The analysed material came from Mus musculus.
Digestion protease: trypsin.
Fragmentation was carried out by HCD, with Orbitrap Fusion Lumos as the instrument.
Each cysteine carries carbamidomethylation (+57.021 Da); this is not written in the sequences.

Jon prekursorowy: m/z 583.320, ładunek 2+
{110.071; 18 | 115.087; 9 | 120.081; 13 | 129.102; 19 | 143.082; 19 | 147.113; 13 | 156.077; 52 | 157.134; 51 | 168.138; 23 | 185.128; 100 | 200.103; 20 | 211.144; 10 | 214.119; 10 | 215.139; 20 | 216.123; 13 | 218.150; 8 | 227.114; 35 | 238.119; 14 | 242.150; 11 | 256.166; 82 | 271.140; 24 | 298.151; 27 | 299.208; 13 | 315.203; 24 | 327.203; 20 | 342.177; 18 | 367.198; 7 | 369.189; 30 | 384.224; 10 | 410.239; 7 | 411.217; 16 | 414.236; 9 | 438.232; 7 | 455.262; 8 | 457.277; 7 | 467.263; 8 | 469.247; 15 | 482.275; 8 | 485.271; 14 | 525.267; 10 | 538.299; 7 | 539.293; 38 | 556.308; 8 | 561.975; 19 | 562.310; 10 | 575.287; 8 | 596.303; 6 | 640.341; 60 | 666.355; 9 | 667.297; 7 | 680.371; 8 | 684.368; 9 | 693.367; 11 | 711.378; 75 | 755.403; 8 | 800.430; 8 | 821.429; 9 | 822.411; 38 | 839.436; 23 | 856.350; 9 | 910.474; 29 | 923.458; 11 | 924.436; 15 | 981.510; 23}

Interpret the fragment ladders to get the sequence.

Neutral precursor mass: 1164.625 Da, from m/z 583.320 at charge 2+.

y-ion ladder, read starting at the C-terminus, from H2O plus a proton (19.018):
y1 156.077: +137.059 = H
y2 227.114: +71.037 = A
y3 298.151: +71.037 = A
y4 369.189: +71.038 = A
y5 482.275: +113.086 = L/I
y6 539.293: +57.018 = G
y7 640.341: +101.048 = T
y8 711.378: +71.037 = A
y9 839.436: +128.058 = Q
y10 910.474: +71.038 = A
y11 981.510: +71.036 = A
The gap from the last y ion to the whole peptide (MH+) is 184.12, which corresponds to possibly A + L/I

b series (read from the N-terminus; start 1.007, a proton):
b2 185.128: +184.121 = possibly A + L/I
b3 256.166: +71.038 = A
b4 327.203: +71.037 = A
b5 455.262: +128.059 = Q
b(n) 684.368: +229.106 = possibly Q + T

Result: {184.121}AAQATGLAAAH, incomplete where a mass is shown. L stands for leucine or isoleucine, which have the same mass.

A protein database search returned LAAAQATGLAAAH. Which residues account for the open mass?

LA weighs 184.121, for the gap of 184.121.
Whole peptide: calculated 1164.625 Da, measured 1164.625.

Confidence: 99%
Annotated peaks: 156.077 y1, 227.114 y2, 298.151 y3, 369.189 y4, 482.275 y5, 539.293 y6, 640.341 y7, 711.378 y8, 839.436 y9, 910.474 y10, 981.510 y11, 185.128 b2, 256.166 b3, 327.203 b4, 455.262 b5, 684.368 b8, 693.367 y8-18, 821.429 y9-18, 822.411 y9-17, 411.217 y9-18(2+), 438.232 b5-17, 666.355 b8-18, 157.134 a2, 299.208 a4, 115.087 AA-28 internal, 143.082 AA internal, 200.103 AQ internal, 214.119 AAA internal, 242.150 GLA internal, 271.140 AAQ internal, 342.177 AAAQ internal, 110.071 imm. H